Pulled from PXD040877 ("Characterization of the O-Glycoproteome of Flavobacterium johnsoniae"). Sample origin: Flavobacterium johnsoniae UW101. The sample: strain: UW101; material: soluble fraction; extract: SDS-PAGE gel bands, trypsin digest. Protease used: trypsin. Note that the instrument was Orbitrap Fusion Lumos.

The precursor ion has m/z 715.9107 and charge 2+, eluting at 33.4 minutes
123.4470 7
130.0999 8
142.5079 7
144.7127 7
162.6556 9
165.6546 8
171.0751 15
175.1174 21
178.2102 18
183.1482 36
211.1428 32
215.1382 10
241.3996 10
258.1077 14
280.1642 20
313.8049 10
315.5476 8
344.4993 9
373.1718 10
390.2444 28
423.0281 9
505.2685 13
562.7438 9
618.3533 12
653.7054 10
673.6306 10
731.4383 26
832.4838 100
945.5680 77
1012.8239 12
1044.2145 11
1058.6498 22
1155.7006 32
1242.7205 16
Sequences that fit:
1. TSSPLITLIDSKR, 0.99
PTMs: none
Theoretical neutral mass: 1429.8140 Da
Error: -5.0 ppm
Share of listed intensity explained: 72%
Organism: Flavobacterium johnsoniae
Measured neutral mass: 1429.807 Da
Order not shown by the fragments: T1-S2, S11-K12
Peak assignments: {"832.4838": "y7", "945.5680": "y8", "183.1482": "int PL-28", "1155.7006": "y10", "211.1428": "int PL", "390.2444": "y3", "731.4383": "y6", "1058.6498": "y9", "175.1174": "y1", "1242.7205": "y11", "171.0751": "b2-18", "258.1077": "b3-18", "505.2685": "y4", "618.3533": "y5", "215.1382": "int IT", "373.1718": "b4"}